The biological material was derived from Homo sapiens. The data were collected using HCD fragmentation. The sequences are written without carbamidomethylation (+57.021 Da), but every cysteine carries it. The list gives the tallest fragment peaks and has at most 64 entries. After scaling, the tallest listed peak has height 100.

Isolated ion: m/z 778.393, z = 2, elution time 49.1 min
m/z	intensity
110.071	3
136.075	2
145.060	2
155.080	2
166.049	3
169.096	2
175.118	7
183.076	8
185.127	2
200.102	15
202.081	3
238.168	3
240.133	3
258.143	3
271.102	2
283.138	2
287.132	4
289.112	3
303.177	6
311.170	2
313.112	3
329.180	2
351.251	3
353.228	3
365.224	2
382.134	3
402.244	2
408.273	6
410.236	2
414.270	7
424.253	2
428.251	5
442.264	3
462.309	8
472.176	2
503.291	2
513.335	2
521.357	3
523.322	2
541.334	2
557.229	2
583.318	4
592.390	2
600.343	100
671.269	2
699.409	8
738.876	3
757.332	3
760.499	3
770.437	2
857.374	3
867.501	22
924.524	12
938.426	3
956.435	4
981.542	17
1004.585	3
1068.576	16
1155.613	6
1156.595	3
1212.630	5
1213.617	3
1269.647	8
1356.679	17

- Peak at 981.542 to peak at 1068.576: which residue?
  The interval measures 87.034 and matches serine (S), residue mass 87.032.

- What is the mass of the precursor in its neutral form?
  1554.771 Da [(m/z − 1.00728) × 2].

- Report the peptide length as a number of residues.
  Number of residues: 17.

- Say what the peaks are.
  * 175.12 = y1
* 303.18 = y2
* 402.24 = y3
* 503.29 = y4
* 600.34 = y5
* 699.41 = y6
* 867.50 = y8
* 924.52 = y9
* 981.54 = y10
* 1068.58 = y11
* 1155.61 = y12
* 1212.63 = y13
* 1269.65 = y14
* 1356.68 = y15
* 200.10 = b2
* 287.13 = b3
* 857.37 = b11
* 956.44 = b12
* 583.32 = y5-NH3
* 183.08 = b2-NH3
* 557.23 = b7-H2O
* 671.27 = b9-H2O
* 938.43 = b12-H2O
* 145.06 = int SG
* 155.08 = int GP
* 169.10 = int PA
* 202.08 = int SGG
* 283.14 = int GGPA
* 289.11 = int SGGS
* 311.17 = int TVQ-H2O
* 329.18 = int TVQ

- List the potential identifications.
  AQSGGSSGGPAVPTVQR
Reliability: very strong, 99%